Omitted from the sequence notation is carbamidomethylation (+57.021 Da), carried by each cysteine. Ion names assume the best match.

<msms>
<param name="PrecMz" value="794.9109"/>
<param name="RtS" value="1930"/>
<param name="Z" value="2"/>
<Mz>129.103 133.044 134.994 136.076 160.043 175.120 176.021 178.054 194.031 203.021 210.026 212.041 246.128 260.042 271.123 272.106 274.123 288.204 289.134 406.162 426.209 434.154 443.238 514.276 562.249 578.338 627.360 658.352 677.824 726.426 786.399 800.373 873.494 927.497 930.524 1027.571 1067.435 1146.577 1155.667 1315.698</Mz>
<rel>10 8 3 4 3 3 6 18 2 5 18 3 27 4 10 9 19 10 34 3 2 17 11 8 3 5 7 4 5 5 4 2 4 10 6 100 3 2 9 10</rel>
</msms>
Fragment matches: 175.12: y1 +R; 443.24: y4 +PNG; 514.28: y5 +A; 627.36: y6 +L; 726.43: y7 +V; 873.49: y8 +F; 930.52: y9 +G; 1027.57: y10 +P; 1155.67: y11 +K; 578.34: y11++; 1315.70: y12 +C; 658.35: y12++; 274.12: b2 +CI; 434.15: b3 +C; 562.25: b4 +K; 1146.58: b10; 426.21: y4-NH3; 133.04: a1; 246.13: a2; 406.16: a3; 786.40: prec-NH3++; 289.13: int(CK)
Ranked matches: {"CICKPGFVLAPNGR": "confident"}
Modifications: only the fixed ones
Calculated monoisotopic mass: 1587.8014 Da
Precursor mass error: +3.7 ppm
Cleavages seen: 10 of 13
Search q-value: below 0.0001
Protein match: Fibrillin-2 (FBN2, P35556)
Position in protein: 641-654
Organism: Homo sapiens
Observed mass: 1587.807 Da
Order not fixed by the main ion series: C1-I2, P11-G13

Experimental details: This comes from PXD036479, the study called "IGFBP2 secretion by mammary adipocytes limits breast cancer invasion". The analysed material came from Homo sapiens. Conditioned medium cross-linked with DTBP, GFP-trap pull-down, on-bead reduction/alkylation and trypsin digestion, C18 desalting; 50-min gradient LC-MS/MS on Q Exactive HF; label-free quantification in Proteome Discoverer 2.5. Sample details: material: conditioned medium; extract: GFP-trap immunoprecipitation after DTBP cross-linking. Protease used: trypsin. Fragmentation by HCD; spectra measured on Q Exactive HF.